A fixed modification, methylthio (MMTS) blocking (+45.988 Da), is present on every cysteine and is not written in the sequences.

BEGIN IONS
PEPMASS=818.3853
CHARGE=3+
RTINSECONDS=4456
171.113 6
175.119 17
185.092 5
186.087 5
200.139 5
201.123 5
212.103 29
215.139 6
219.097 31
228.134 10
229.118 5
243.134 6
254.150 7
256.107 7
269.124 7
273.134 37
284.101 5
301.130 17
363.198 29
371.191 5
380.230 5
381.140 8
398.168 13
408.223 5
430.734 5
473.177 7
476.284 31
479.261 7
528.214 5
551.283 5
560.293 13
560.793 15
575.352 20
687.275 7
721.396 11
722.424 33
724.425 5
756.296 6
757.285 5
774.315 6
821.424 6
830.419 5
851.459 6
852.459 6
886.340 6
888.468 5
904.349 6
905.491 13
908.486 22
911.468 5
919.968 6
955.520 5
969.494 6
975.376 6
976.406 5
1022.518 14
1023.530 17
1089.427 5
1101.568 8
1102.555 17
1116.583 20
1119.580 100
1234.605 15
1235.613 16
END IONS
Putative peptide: NWGDVDSFANLDPNGEFVISTR
Certainty: 0.99
Modifications: none
Elemental formula: C108H157N29O37
Theoretical neutral mass: 2452.1295 Da
Bond coverage: 14 of 21
Observed mass: 2452.134 Da
Matched peaks:
  1119.580 y10+
  273.134 a2+
  722.424 y6+
  476.284 y4+
  363.198 y3+
  212.103 internal PN
  908.486 y8+
  575.352 y5+
  301.130 b2+
  1102.555 y10-NH3+
  1023.530 y9+ iso1
  175.119 y1+
  1235.613 y11+ iso1
  1234.605 y11+
  560.793 y10++ iso1
  1022.518 y9+
  560.293 y10++
  398.168 internal PNGE
  228.134 internal NL
  1101.568 y10-H2O+
  269.124 internal PNG
  687.275 b6+
  473.177 b4+
  774.315 b7+
  852.459 y7+ iso1
  851.459 y7+
  904.349 b8-NH3+
  975.376 b9-NH3+
  756.296 b7-H2O+
  229.118 internal LD
  284.101 b2-NH3+
  200.139 internal NL-CO
  186.087 internal AN
  757.285 b7-NH3+
  201.123 internal IS
  551.283 y10-H2O++
  1089.427 b10-NH3+

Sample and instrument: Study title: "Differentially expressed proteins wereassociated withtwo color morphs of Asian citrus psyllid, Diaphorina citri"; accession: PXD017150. Taxonomy: Diaphorina citri. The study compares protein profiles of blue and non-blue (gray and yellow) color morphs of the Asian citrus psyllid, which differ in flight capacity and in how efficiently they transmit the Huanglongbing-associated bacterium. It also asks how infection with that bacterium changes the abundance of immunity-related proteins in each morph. The enzyme used for digestion was trypsin. Analysis was carried out on Q Exactive.